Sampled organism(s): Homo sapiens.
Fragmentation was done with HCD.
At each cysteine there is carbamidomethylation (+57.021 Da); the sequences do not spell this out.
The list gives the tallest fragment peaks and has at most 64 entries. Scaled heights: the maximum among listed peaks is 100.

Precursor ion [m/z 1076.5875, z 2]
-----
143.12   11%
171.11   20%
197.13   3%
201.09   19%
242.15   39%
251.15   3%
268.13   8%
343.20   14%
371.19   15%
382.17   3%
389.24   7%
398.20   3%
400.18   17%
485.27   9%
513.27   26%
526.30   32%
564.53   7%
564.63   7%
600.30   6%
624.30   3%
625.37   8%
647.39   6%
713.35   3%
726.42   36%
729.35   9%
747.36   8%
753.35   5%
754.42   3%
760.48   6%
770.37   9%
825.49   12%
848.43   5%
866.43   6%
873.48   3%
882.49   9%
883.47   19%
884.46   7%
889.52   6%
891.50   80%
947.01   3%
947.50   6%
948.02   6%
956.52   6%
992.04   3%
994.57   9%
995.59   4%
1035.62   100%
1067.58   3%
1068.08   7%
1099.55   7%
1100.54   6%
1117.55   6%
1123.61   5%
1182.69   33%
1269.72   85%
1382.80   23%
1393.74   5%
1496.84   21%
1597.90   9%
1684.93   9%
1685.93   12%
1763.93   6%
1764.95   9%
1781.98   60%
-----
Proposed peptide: GLAEPSTNISFPLVTVHLEK
How sure: secure, 99%
Mods: none
Chemical formula: C98H158N24O30
Share of listed intensity explained: 84%
Order not fixed by the main ion series: G1-L2, P12-L13, L18-K20
Labelled peaks: y3+ (389.24), y4+ (526.30), y5+ (625.37), y6+ (726.42), y7+ (825.49), y9+ (1035.62), y10+ (1182.69), y11+ (1269.72), y12+ (1382.80), y13+ (1496.84), y14+ (1597.90), y15+ (1684.93), y16+ (1781.98), y16++ (891.50), b2+ (171.11), b3+ (242.15), b4+ (371.19), b8+ (770.37), b11+ (1117.55), b17+ (1763.93), y16-NH3+ (1764.95), y16-H2O++ (882.49), y17-H2O++ (947.01), y17-NH3++ (947.50), b8-NH3+ (753.35), b9-NH3+ (866.43), b11-H2O+ (1099.55), b11-NH3+ (1100.54), a2+ (143.12), a4+ (343.20), precursor-H2O++ (1067.58), precursor-NH3++ (1068.08), int(AE) (201.09), int(HL) (251.15), int(PSTN) (400.18), int(PSTNI) (513.27), int(PSTNIS) (600.30), int(PLVTVH) (647.39), y15+ isotope (1685.93)